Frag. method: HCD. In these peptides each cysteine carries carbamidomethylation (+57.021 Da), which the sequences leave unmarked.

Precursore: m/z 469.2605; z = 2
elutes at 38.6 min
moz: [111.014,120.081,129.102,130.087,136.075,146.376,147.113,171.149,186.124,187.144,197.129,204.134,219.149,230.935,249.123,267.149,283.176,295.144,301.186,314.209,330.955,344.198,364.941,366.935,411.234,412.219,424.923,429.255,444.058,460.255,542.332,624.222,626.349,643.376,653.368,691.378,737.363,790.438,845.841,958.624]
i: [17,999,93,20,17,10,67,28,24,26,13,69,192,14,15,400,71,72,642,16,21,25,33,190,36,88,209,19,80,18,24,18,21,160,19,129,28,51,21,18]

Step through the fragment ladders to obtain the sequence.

The precursor, m/z 469.2605 with charge state 2+, has neutral mass 936.506 Da.

For the y series, read from the C-terminus and start from water plus a proton (19.018):
y1 147.113: +128.095 = K
y2 204.134: +57.021 = G
y3 301.186: +97.052 = P
y5 542.332: +241.146 = possibly L/I + Q
y6 643.376: +101.044 = T
y7 790.438: +147.062 = F
Remaining mass between the last y ion and MH+: 147.08 = F

Combined: FFT{241.146}PGK. These steps give only the mass of each gap.

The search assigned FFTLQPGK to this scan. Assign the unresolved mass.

Gap 241.146 -> LQ (241.143)
The peptide's calculated mass is 936.507 Da.

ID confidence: 0.99
Ion assignments: 120.081 imm(F), 129.102 y1-H2O, 130.087 y1-NH3, 147.113 y1, 186.124 y2-H2O, 204.134 y2, 249.123 internal FT, 267.149 a2, 283.176 y3-H2O, 295.144 b2, 301.186 y3, 411.234 y4-H2O, 412.219 y4-NH3, 460.255 precursor-H2O++, 542.332 y5, 626.349 y6-NH3, 643.376 y6, 790.438 y7